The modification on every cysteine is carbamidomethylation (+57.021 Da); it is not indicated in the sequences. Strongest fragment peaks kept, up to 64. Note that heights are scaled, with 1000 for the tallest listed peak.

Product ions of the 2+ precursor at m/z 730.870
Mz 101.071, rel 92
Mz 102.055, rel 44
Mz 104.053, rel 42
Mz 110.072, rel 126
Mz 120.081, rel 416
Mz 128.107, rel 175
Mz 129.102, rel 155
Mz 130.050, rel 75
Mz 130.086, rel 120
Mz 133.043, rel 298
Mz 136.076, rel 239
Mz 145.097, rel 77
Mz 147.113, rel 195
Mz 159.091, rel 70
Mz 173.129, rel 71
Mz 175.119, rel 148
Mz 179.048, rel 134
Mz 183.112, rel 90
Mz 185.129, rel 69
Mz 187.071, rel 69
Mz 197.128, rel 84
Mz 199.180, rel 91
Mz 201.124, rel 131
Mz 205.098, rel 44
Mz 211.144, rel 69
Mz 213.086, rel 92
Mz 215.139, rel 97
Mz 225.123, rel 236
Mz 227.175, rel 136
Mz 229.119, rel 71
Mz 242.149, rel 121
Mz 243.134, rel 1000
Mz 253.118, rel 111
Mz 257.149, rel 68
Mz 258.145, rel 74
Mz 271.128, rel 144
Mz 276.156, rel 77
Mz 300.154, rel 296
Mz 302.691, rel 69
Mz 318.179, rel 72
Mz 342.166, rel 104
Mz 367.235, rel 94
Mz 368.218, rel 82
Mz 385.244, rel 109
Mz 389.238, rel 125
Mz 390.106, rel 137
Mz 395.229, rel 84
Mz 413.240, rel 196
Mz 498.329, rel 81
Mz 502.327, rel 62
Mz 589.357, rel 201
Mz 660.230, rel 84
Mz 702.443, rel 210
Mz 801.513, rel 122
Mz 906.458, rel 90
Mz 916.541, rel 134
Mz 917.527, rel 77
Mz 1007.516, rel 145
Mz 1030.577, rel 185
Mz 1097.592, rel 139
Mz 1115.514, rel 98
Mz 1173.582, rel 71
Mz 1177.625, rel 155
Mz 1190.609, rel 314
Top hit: (ac)-DICNDVLSLLEK
Estimated probability: 0.99
PTMs: acetylation on the N-terminus; Molecular formula: C62H105N15O23S; Calculated mass: 1459.7228 Da; Matched intensity: 44%; From protein: 14-3-3 protein zeta/delta (YWHAZ, P63104)
Matched peaks:
Imm-E 102.06
y1-H2O 129.10
a1 130.05
y1-NH3 130.09
Imm-C(cam) 133.04
y1 147.11
a2 243.13
b2-H2O 253.12
y2-H2O 258.15
b2 271.13
y2 276.16
y3 389.24
int CND 390.11
y4 502.33
y5 589.36
b5 660.23
y6 702.44
y7 801.51
y8 916.54
y9 1030.58
y10-NH3 1173.58
y10 1190.61

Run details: Sample from Homo sapiens. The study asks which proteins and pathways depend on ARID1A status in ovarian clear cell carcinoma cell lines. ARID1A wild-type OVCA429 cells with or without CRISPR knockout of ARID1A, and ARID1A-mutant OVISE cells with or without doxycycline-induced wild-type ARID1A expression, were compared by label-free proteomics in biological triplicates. The sample: strain: OVISE; material: cultured cells; genotype: ARID1A mutant with tet-inducible wild-type ARID1A; treatment: vehicle (DMSO); time: 96 h; medium: RPMI 1640 with 10% fetal calf serum. Enzyme used for proteolysis: trypsin. Fragmentation = HCD.